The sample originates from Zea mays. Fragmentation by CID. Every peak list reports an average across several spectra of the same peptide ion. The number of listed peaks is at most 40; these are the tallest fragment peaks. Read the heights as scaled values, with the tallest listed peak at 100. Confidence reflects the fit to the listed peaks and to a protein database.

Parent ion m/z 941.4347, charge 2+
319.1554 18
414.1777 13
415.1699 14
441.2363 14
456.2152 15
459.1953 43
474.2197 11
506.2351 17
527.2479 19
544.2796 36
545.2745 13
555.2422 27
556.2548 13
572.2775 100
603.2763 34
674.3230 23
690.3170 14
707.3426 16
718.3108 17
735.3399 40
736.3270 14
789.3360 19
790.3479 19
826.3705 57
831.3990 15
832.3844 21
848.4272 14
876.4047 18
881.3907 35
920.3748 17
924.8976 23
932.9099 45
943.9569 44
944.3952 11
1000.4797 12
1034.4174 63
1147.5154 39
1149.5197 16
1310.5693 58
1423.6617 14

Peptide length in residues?
It contains 16 residues.

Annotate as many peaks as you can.
319.1554 is y(3) | 441.2363 is internal VNNI | 456.2152 is y(4) | 459.1953 is b(4) | 544.2796 is a(5) | 545.2745 is a(5) iso1 | 555.2422 is b(5)-NH3 | 556.2548 is b(5)-NH3 iso1 | 572.2775 is b(5) | 603.2763 is y(5) | 674.3230 is y(6) | 707.3426 is a(6) | 718.3108 is b(6)-NH3 | 735.3399 is b(6) | 789.3360 is y(7) | 790.3479 is y(7) iso1 | 826.3705 is y(14)++ | 831.3990 is b(7)-NH3 | 848.4272 is b(7) | 920.3748 is y(8) | 932.9099 is parent-NH3++ | 1034.4174 is y(9) | 1147.5154 is y(10) | 1310.5693 is y(11) | 1423.6617 is y(12)

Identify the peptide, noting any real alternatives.
MVNNIYLNMDAFHGDK (99%)

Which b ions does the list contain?
b4, b5, b6 and b7.

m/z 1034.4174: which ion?
What appears at m/z 1034.4174 is y(9), namely the last 9 residues (NMDAFHGDK), charge 1+.

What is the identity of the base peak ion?
The m/z 572.2775 peak is b(5), meaning the first 5 residues (MVNNI), charge 1+.